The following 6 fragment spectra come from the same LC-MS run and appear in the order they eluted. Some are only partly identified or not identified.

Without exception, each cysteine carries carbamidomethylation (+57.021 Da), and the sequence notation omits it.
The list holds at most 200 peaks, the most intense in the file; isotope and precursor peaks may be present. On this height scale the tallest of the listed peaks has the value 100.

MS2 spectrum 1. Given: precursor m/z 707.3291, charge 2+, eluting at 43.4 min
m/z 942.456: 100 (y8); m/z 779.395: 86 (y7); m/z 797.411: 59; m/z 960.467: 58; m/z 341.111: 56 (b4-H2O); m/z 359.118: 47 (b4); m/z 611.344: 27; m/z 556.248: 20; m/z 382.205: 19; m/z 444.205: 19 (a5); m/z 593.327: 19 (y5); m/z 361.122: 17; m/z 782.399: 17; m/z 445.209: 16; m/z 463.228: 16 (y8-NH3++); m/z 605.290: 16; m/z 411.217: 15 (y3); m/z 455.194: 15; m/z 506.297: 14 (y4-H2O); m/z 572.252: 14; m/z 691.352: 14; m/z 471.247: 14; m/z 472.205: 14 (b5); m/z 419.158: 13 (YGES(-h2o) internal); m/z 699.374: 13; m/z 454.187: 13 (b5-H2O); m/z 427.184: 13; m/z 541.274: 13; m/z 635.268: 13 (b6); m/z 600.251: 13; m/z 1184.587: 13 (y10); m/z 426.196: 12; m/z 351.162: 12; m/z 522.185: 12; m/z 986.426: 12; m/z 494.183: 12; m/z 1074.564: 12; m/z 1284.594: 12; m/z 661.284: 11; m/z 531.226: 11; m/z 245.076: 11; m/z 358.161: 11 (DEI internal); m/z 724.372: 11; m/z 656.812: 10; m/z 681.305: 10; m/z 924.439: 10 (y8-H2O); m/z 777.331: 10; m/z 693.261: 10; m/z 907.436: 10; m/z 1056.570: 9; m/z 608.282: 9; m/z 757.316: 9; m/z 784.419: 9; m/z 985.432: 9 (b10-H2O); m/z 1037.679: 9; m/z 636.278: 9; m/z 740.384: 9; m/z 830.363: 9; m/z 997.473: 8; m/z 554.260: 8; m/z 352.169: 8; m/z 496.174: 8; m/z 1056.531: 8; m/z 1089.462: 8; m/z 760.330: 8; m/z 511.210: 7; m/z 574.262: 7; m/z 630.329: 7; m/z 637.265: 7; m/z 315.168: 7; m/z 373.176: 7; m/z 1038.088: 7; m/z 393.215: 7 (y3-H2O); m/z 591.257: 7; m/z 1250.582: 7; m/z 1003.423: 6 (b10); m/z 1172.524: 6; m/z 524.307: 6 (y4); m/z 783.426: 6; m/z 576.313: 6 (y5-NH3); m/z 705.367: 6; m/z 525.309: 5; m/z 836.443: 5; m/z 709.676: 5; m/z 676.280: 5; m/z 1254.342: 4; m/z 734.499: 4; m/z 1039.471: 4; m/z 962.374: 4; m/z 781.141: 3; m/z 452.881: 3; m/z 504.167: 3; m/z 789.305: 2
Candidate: GGDEIYGES(-h2o)IYTK, 0.35; or GGDEIYGE(-h2o)SIYTK, 0.25; or GGDEIYGESIYT(-h2o)K, 0.10; or something else, 0.30
These differ only in where the modification sits.

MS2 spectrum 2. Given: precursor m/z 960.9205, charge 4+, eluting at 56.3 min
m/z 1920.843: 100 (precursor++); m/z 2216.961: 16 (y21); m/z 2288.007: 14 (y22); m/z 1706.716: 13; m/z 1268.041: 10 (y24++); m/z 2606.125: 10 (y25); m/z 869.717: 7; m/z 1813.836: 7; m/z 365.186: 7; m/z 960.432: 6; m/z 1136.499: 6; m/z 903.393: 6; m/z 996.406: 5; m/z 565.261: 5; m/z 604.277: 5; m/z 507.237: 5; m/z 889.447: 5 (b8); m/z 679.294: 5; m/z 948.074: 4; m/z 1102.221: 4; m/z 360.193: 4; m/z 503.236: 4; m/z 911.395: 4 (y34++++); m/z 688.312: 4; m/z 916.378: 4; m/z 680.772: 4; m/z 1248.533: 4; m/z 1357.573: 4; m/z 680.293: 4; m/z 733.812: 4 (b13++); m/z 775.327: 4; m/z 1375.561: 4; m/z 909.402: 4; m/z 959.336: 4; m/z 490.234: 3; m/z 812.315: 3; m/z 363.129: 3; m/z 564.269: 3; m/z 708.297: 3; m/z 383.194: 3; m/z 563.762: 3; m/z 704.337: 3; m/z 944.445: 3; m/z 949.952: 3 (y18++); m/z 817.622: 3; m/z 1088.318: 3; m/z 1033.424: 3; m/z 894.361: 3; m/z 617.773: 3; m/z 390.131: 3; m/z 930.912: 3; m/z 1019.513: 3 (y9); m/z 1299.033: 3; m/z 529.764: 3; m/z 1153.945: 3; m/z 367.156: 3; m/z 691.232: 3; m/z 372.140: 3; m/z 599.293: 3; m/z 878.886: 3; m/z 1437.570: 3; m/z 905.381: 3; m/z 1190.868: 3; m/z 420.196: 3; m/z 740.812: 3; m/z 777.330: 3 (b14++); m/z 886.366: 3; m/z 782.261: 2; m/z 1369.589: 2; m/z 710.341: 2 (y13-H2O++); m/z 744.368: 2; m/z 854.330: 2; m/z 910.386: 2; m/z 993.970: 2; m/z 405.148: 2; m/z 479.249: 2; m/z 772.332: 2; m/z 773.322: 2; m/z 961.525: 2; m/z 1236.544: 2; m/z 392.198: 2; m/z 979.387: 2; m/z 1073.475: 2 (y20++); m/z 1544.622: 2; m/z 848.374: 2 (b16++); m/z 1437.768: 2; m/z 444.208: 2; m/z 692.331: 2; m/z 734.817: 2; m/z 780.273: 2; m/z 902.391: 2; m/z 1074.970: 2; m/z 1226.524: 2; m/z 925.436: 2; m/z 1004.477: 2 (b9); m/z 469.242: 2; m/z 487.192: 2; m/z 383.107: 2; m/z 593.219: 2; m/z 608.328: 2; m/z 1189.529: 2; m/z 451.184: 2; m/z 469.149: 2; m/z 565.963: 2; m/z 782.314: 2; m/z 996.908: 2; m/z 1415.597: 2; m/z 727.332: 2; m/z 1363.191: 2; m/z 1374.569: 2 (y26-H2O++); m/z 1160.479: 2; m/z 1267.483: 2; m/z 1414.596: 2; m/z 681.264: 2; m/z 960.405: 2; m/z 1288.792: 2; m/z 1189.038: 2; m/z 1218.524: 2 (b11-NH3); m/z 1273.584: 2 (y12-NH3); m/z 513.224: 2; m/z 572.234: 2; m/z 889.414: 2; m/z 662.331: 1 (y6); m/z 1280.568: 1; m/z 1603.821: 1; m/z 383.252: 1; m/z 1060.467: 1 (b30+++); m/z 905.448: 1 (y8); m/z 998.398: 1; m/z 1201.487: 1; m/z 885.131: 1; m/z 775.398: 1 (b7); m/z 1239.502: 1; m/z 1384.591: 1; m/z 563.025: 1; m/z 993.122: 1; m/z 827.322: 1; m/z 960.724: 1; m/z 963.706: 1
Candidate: VVGKDEFNN(deam)ACACSAACSSGAM(ox)VFGDVNDKESEVAK, 0.85; or something else, 0.15
Theoretical neutral mass: 3839.6383 Da
Precursor error: +3.8 ppm
Order not fixed by the main ion series: G3-F7, A10-C11, C17-S18, S19-V27, D29-K30, E31-K36

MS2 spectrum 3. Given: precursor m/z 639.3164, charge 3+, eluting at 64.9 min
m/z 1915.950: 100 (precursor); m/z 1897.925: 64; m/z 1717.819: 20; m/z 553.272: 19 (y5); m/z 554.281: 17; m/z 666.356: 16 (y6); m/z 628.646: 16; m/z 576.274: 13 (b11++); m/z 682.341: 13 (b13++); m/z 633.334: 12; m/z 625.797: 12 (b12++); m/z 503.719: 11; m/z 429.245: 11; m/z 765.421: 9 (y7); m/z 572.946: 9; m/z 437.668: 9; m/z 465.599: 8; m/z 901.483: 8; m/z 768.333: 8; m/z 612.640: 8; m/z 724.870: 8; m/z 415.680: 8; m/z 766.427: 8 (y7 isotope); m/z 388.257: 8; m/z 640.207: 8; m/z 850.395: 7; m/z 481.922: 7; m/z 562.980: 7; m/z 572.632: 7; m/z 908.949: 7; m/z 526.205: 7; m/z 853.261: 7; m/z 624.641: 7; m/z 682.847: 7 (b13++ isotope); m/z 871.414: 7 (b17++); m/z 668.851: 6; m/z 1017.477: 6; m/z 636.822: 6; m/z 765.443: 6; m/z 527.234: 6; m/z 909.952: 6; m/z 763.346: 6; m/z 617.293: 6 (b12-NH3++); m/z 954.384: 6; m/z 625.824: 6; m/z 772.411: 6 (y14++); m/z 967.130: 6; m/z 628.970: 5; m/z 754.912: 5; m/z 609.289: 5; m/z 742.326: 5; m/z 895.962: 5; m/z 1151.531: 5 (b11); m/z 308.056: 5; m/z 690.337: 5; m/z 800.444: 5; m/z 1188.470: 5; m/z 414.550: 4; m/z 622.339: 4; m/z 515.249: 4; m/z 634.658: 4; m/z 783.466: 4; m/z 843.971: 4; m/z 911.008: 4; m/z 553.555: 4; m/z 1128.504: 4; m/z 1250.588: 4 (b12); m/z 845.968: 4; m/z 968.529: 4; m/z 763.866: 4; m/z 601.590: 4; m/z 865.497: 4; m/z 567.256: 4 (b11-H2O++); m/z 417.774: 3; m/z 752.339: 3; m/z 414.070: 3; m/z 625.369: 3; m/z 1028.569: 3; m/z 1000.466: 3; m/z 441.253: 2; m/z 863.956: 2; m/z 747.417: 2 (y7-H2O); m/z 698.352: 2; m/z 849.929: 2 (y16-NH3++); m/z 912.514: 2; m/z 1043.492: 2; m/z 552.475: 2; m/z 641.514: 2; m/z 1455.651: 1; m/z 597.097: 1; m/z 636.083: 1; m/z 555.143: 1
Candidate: EAGDTALKEVVVIGYGTR, carrying a calcium ion in place of two protons (+37.947 Da) at an undetermined site, 0.40; or something else, 0.60

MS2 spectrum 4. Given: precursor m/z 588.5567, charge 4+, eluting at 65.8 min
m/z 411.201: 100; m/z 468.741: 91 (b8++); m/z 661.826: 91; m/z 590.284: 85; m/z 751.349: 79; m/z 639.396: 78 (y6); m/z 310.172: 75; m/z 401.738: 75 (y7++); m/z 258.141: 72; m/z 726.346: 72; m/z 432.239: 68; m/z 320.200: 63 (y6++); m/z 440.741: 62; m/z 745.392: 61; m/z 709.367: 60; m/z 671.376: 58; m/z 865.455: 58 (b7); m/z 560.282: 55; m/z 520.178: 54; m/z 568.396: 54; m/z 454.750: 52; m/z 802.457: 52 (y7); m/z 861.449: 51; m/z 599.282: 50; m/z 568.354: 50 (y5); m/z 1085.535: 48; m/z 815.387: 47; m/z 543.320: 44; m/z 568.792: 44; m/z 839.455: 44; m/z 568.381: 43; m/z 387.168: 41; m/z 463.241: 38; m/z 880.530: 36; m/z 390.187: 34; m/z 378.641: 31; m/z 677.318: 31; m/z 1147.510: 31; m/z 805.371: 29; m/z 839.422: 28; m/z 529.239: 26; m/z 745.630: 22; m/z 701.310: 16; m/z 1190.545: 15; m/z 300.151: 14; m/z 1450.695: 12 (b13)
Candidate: PYTDKFLAQADAEVYAPAKPR, 0.90
Theoretical neutral mass: 2350.1957 Da
Precursor error: +0.8 ppm
Order not fixed by the main ion series: P1-L7, Q9-E13, P17-R21

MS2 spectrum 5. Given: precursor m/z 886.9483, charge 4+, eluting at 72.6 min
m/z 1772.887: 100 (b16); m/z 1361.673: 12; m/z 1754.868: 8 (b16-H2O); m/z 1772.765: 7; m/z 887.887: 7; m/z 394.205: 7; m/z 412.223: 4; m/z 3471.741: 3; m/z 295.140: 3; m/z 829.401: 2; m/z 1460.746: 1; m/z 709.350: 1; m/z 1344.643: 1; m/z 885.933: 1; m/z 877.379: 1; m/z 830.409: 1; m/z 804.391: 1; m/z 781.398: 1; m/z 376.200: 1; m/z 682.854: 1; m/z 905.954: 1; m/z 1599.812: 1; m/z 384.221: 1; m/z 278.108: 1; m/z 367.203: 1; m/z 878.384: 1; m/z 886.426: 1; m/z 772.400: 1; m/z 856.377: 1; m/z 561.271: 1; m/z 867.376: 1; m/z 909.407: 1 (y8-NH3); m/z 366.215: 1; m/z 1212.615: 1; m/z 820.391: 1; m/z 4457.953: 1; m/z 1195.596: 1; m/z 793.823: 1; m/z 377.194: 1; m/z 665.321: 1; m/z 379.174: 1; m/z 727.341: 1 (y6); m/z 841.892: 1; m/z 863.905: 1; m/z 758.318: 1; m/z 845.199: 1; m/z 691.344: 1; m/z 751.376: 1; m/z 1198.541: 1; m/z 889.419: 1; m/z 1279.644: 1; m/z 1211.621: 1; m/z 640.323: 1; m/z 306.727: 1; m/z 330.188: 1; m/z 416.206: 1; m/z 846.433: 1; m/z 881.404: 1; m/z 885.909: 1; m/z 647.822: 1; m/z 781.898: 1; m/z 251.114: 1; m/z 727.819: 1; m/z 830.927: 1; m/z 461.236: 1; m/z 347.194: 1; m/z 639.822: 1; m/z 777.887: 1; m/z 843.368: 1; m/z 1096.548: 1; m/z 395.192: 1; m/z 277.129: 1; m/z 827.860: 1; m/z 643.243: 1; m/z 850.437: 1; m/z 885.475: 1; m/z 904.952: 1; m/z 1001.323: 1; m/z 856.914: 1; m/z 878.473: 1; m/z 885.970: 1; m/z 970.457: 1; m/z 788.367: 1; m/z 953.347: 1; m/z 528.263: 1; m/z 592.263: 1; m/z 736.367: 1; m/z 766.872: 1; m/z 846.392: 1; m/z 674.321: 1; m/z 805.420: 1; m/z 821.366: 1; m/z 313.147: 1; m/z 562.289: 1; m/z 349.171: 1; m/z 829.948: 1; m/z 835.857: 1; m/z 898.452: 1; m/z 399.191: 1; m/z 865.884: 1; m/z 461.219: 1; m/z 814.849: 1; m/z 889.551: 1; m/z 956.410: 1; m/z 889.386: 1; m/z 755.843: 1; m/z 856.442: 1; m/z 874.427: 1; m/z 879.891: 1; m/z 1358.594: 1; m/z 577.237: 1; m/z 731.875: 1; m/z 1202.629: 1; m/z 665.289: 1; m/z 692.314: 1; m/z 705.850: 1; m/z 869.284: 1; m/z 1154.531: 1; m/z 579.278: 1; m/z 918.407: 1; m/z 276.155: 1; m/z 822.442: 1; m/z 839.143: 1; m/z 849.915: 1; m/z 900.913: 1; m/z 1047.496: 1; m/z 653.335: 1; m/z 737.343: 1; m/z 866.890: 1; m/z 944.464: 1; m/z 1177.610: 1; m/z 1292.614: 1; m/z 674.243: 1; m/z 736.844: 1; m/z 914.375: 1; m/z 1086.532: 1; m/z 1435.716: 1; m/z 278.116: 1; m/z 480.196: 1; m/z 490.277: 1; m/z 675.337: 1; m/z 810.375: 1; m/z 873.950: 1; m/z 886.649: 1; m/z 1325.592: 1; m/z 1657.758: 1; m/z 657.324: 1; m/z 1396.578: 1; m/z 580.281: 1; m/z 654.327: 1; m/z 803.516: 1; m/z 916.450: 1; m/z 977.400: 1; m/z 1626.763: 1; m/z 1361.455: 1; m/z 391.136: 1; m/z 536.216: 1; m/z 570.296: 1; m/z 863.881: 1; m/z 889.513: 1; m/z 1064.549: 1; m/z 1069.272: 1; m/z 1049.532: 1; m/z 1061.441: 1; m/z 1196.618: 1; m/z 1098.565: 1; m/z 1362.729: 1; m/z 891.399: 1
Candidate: LVILEEAWPFASISSEITYIVQEQAFDFLDA, 0.55; or something else, 0.45

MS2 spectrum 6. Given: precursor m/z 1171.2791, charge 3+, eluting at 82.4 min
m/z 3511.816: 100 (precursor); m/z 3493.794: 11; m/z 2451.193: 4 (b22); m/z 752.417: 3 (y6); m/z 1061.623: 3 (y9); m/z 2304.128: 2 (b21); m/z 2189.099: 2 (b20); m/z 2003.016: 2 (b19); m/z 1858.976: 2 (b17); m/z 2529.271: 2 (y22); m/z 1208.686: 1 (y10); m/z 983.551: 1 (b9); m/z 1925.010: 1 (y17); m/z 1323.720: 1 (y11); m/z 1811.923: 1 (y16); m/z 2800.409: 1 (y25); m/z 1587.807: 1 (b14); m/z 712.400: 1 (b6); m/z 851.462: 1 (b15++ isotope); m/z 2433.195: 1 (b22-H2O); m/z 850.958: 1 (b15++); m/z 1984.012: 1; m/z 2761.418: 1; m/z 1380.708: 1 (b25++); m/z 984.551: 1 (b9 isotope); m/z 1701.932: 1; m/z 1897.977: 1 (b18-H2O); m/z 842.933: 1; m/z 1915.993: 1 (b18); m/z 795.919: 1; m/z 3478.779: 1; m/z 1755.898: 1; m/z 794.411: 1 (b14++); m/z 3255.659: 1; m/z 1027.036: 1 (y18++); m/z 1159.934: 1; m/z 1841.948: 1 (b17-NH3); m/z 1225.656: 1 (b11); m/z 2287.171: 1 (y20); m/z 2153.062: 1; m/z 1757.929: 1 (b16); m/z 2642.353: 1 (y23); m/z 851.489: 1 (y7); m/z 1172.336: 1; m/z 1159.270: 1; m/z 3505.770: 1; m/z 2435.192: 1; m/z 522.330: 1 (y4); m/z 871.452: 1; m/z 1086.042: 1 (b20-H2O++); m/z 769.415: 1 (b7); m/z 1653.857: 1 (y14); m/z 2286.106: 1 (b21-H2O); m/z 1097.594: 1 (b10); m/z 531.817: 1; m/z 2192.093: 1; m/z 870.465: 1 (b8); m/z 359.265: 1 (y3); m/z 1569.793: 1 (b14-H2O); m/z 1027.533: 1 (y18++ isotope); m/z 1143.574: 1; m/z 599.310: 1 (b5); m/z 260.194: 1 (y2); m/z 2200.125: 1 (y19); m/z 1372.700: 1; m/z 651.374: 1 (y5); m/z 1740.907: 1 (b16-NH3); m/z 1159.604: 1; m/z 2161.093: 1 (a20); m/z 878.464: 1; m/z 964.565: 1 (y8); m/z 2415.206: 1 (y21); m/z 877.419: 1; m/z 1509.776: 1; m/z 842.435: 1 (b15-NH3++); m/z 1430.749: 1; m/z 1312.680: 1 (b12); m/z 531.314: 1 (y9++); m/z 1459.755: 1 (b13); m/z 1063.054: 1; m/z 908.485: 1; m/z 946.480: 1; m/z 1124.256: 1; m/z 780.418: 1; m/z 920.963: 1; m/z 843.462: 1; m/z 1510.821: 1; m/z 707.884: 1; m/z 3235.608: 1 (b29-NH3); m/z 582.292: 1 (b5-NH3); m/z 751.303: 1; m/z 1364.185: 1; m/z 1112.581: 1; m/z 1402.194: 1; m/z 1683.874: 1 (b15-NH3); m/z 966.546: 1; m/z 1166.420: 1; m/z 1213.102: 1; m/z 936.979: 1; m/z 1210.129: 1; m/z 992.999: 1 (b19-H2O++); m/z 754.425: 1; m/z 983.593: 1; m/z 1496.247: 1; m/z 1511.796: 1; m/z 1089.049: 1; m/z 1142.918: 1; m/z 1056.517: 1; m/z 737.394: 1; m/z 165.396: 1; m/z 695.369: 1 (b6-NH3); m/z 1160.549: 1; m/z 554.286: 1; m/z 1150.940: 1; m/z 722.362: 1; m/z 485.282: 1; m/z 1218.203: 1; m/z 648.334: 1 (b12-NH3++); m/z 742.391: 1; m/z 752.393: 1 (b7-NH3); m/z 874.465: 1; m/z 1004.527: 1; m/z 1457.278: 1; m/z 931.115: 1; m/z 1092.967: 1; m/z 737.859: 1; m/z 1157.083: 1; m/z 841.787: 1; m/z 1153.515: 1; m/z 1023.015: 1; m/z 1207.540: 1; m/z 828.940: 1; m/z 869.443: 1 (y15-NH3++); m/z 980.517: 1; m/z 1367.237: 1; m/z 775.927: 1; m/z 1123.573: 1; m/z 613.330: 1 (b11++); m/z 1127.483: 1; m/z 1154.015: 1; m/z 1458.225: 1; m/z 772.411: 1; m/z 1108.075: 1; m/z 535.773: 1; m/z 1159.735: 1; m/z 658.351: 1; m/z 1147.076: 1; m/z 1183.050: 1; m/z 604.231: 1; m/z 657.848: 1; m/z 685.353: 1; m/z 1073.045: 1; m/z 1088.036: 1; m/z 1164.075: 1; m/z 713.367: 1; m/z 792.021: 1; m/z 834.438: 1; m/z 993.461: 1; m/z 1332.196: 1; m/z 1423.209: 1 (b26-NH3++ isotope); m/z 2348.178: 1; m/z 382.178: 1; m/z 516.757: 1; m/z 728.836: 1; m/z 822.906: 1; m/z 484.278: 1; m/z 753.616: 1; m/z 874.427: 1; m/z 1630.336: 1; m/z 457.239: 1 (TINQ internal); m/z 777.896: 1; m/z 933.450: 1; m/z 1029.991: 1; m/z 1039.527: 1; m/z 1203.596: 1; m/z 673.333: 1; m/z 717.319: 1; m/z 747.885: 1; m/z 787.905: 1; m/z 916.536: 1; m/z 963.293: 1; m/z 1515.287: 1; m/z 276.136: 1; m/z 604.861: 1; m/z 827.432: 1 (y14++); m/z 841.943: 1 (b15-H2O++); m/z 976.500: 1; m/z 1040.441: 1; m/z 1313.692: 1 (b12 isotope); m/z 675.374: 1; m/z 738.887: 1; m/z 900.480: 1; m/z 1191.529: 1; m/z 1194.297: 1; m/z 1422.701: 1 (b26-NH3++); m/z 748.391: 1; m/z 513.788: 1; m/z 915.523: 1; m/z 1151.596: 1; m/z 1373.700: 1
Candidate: KEINNLGTINQSFQLGTGSWDFPLVTEYVIK, 0.90
Theoretical neutral mass: 3510.8035 Da
Precursor error: +3.4 ppm
Order not fixed by the main ion series: K1-N5, I30-K31

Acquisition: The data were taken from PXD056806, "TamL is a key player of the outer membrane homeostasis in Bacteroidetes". Derived from Flavobacterium johnsoniae. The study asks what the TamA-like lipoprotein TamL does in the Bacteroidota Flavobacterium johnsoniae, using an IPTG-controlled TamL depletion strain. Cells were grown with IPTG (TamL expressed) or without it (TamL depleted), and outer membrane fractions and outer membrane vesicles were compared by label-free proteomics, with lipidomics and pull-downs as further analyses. Sample conditions: medium: CYE medium. Digestion protease: trypsin. Recorded on timsTOF Pro.